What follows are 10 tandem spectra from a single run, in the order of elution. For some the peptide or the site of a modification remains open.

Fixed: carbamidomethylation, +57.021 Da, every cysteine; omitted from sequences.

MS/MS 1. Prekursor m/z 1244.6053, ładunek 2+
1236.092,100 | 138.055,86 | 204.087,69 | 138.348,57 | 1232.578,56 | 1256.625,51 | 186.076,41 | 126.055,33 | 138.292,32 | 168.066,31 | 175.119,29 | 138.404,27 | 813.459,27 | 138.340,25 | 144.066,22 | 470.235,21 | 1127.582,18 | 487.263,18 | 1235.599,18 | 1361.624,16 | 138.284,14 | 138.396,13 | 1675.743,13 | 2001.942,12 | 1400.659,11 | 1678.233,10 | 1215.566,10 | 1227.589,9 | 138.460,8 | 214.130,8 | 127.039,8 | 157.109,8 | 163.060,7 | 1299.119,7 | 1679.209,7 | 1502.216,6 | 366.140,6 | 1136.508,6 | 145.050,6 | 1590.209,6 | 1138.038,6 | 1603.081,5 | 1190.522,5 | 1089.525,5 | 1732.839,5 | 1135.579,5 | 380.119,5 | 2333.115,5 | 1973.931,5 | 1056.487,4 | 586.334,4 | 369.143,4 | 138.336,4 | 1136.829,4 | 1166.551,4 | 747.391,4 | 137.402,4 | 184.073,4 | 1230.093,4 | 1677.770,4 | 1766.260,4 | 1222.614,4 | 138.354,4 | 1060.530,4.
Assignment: RGPPPNQGGAQGDEGQEGGIVPSQR
Estimated probability: 90%
Fragment ions:
157.109 y1-18
175.119 y1
214.130 b2
470.235 y4-17
487.263 y4
586.334 y5
747.391 b7
813.459 y8
1060.530 b11
1127.582 y11
1138.038 y23^2
1166.551 y24^2
1232.578 b13
1235.599 prec-18^2
1236.092 prec-17^2
1256.625 y12
1361.624 b14
1675.743 b17
2001.942 b21

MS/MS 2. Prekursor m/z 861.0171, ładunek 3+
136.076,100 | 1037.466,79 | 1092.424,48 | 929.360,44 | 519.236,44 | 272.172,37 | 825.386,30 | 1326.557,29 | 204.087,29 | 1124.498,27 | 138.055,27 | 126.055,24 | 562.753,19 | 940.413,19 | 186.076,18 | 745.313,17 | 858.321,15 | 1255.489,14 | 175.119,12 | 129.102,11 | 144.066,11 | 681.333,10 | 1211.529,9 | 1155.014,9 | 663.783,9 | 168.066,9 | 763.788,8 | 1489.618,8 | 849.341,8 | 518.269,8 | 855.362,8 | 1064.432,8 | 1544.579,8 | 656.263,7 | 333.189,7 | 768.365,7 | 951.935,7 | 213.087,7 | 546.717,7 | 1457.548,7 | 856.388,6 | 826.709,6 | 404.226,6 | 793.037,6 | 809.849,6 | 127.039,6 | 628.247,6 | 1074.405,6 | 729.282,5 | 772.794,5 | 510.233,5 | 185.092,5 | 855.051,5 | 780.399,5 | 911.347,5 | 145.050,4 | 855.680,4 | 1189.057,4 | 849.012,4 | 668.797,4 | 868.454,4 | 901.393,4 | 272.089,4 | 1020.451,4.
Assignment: SACSSAAM(ox)TKDTDDSKCETPSCR
Estimated probability: 60%
Close rivals: anything else 40%
Fragment ions:
175.119 y1
510.233 y8-18^2
519.236 y4
562.753 y9^2
729.282 b14^2
763.788 b15-18^2
772.794 b15^2
1037.466 y8
1124.498 y9
1457.548 b14
1544.579 b15

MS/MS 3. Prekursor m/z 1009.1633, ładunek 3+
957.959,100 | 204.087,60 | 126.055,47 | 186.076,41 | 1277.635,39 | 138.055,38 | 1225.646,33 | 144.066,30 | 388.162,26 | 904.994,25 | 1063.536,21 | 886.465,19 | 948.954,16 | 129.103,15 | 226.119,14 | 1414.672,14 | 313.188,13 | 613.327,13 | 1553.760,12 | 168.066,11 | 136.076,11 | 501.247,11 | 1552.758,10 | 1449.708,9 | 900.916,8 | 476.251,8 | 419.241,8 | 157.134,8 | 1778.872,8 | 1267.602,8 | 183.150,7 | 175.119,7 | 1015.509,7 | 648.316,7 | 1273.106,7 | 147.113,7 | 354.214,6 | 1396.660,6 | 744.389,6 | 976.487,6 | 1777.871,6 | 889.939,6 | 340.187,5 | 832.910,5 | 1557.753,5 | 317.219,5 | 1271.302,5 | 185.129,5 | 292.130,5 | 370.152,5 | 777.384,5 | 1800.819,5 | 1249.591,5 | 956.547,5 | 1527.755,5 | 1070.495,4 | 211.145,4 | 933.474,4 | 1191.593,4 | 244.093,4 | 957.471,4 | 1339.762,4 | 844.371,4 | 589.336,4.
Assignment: ENETTDDVAKPTEEQLPIEPITNEANK
Estimated probability: 60%
Close rivals: anything else 40%
Fragment ions:
129.103 y1-18
147.113 y1
244.093 b2
613.327 y11^2
844.371 b15^2
886.465 y8
900.916 b16^2
1015.509 y9
1070.495 b19^2
1225.646 y11
1800.819 b16

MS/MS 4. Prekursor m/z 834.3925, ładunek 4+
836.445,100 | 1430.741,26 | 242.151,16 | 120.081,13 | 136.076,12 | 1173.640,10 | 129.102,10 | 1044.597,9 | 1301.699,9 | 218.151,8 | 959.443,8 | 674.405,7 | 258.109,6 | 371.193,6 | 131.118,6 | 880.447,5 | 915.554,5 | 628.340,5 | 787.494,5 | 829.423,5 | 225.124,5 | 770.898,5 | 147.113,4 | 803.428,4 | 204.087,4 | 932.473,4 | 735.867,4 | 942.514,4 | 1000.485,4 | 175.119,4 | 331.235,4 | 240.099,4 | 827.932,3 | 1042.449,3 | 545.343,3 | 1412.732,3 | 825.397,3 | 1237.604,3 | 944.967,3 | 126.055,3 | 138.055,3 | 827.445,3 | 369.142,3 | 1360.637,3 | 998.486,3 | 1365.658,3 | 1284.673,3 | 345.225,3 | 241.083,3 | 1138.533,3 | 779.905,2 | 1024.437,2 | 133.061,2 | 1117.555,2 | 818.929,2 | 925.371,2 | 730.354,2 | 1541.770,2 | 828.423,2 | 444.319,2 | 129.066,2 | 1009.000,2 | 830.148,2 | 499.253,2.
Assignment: FGYSQSDGTVFEQEGTLKNEGQEEESLAVR
Estimated probability: 90%
Fragment ions:
120.081 immonium F
136.076 immonium Y
175.119 y1
345.225 y3
545.343 y5
735.867 y13-18^2
803.428 y7
880.447 y16^2
925.371 b9-18
932.473 y8
944.967 y17^2
1000.485 y18-17^2
1009.000 y18^2
1024.437 b10-18
1042.449 b10
1117.555 y10
1138.533 y20-17^2
1360.637 y12

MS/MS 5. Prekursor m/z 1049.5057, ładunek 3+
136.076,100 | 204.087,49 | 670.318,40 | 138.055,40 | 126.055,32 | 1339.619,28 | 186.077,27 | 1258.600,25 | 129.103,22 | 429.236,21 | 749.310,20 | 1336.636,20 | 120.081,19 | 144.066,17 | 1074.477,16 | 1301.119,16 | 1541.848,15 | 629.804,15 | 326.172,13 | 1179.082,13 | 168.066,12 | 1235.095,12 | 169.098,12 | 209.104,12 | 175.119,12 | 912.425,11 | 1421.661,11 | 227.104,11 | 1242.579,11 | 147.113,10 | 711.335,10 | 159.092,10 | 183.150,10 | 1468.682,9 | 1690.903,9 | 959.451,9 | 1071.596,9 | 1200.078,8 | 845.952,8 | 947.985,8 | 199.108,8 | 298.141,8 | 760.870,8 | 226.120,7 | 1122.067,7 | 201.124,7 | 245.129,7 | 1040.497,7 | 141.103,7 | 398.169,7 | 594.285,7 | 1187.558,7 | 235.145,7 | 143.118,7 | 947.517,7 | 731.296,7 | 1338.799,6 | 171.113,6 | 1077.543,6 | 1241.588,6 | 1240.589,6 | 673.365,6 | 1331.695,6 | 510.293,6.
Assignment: DNTEFDLLTVNETSVEPPADDGNSINSPR
Estimated probability: 90%
Fragment ions:
120.081 immonium F
175.119 y1
670.318 y13^2
673.365 y6
959.451 y9
1040.497 y20-18^2
1074.477 y10
1242.579 y12
1339.619 y13
1468.682 y14

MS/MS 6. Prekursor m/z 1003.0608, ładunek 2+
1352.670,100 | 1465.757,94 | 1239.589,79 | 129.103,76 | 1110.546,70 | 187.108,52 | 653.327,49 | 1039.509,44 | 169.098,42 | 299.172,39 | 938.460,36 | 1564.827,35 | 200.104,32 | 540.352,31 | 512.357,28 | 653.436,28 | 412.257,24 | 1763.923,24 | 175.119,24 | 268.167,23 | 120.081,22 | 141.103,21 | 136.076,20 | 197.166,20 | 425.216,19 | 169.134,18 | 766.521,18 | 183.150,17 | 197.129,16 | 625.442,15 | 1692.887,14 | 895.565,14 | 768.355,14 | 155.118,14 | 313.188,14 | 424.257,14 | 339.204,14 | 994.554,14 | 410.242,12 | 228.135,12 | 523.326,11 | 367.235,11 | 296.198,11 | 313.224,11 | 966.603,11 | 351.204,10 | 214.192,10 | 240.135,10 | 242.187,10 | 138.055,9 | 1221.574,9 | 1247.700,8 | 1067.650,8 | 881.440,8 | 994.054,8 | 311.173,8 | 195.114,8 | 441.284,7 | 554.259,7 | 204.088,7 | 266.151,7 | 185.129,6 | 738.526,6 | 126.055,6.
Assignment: KIAQVILEATGLDVESYR
Estimated probability: 99%
Fragment ions:
136.076 immonium Y
175.119 y1
185.129 int IA
200.104 int AQ
214.192 a2
228.135 int QV
242.187 b2
296.198 b3-17
299.172 int AQV
313.188 int IAQ
313.224 b3
412.257 int IAQV
424.257 b4-17
425.216 y3
441.284 b4
512.357 a5
523.326 b5-17
540.352 b5
554.259 y4
625.442 a6
653.327 y5
653.436 b6
738.526 a7
766.521 b7
768.355 y6
881.440 y7
895.565 b8
938.460 y8
966.603 b9
994.054 prec-18^2
994.554 prec-18^2 M+1
1039.509 y9
1067.650 b10
1110.546 y10
1221.574 y11-18
1239.589 y11
1352.670 y12
1465.757 y13
1564.827 y14
1692.887 y15
1763.923 y16

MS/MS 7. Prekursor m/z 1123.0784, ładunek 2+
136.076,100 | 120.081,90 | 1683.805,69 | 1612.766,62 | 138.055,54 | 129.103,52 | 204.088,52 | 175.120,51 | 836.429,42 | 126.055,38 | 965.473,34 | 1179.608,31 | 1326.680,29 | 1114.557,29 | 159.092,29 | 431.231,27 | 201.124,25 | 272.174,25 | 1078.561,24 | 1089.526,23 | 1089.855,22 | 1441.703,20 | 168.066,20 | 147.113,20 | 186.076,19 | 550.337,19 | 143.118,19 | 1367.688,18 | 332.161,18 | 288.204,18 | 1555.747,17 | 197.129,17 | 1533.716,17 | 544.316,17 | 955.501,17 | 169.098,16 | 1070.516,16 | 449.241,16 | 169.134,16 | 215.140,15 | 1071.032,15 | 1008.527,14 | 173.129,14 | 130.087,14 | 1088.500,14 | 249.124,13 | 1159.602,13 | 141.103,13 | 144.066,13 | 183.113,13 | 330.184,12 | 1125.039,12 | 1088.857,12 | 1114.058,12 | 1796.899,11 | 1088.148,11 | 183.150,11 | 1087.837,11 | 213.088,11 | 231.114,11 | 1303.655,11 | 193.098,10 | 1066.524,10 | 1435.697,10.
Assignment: VTFTIAGNDFTLEGNDYVLR
Estimated probability: 99%
Fragment ions:
120.081 immonium F
136.076 immonium Y
173.129 a2
175.120 y1
183.113 b2-18
197.129 int TI-18
201.124 b2
215.140 int TI
231.114 int TF-18
249.124 int TF
288.204 y2
330.184 b3-18
431.231 b4-18
449.241 b4
544.316 b5-18
550.337 y4
836.429 y7
965.473 y8
1066.524 b10
1078.561 y9
1114.058 prec-18^2
1114.557 prec-17^2
1179.608 y10
1326.680 y11
1441.703 y12
1555.747 y13
1612.766 y14
1683.805 y15
1796.899 y16

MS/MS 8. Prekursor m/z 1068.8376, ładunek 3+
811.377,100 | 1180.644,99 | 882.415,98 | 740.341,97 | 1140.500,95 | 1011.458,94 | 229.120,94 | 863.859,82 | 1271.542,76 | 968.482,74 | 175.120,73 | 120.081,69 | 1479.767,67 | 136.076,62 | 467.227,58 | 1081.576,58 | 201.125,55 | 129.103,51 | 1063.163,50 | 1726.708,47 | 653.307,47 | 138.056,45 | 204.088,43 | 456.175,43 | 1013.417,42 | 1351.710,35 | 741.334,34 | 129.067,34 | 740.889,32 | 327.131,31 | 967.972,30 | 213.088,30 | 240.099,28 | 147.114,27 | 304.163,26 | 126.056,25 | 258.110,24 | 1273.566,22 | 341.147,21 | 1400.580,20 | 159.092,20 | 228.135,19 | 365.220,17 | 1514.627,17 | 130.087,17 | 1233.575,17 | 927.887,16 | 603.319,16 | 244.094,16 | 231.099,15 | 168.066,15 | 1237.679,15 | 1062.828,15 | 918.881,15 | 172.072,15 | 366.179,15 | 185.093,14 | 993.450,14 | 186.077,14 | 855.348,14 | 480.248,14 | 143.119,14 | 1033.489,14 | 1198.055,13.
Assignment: EQTEATFAVSDKDDFTHELNEFGIDFAK
Estimated probability: 60%
Close rivals: anything else 40%
Fragment ions:
120.081 immonium F
129.103 y1-18
130.087 y1-17
147.114 y1
201.125 y2-17
240.099 b2-18
258.110 b2
341.147 b3-18
365.220 y3
480.248 y4
1062.828 prec-18^3
1063.163 prec-17^3

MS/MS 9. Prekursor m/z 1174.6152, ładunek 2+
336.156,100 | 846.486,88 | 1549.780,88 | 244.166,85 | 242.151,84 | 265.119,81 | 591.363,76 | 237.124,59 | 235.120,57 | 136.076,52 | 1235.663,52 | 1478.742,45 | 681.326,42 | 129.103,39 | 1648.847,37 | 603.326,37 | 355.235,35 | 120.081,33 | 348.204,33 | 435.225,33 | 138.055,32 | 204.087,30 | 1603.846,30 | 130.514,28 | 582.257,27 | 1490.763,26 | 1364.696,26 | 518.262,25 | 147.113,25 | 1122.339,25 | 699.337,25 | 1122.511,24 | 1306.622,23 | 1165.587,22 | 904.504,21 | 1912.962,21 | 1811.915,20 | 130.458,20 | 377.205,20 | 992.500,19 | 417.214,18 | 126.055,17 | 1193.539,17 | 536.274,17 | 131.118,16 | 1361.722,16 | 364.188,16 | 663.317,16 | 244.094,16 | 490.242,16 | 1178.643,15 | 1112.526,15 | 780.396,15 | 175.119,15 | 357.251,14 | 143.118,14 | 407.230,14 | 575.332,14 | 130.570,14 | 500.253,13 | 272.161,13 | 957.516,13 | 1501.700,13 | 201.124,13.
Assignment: LQIMCVIEDDKVSVDLLTEK
Estimated probability: 90%
Fragment ions:
129.103 y1-18
147.113 y1
242.151 b2
355.235 b3
377.205 y3
904.504 y8
1361.722 y12
1490.763 y13
1603.846 y14

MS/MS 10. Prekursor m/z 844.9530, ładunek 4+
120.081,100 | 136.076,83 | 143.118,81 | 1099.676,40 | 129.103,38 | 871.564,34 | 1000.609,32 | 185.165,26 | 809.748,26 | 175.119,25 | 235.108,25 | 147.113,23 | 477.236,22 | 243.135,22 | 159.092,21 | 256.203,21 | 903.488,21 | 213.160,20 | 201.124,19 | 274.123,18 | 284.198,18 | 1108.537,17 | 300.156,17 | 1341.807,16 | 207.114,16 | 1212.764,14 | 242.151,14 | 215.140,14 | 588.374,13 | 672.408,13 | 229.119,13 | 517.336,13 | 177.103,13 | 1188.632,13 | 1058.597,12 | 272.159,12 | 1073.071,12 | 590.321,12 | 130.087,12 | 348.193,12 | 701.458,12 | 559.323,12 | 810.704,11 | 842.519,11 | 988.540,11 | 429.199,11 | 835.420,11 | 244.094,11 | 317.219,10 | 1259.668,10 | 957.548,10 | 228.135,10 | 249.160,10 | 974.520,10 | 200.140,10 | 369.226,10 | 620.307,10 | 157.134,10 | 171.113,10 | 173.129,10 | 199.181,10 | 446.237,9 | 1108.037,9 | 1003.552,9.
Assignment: LYQVEYAMEAISHAGTSLGILATDGILLAAER
Estimated probability: 60%
Close rivals: anything else 40%
Fragment ions:
136.076 immonium Y
175.119 y1
249.160 a2
446.237 y4
559.323 y5
672.408 y6
842.519 y8
957.548 y9
1058.597 y10

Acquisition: Taxon: Bombyx mori. Sample details: extract: HILIC glycopeptide enrichment, trypsin in-solution digest. The protease used was trypsin. Acquisition: HCD on Q Exactive HF.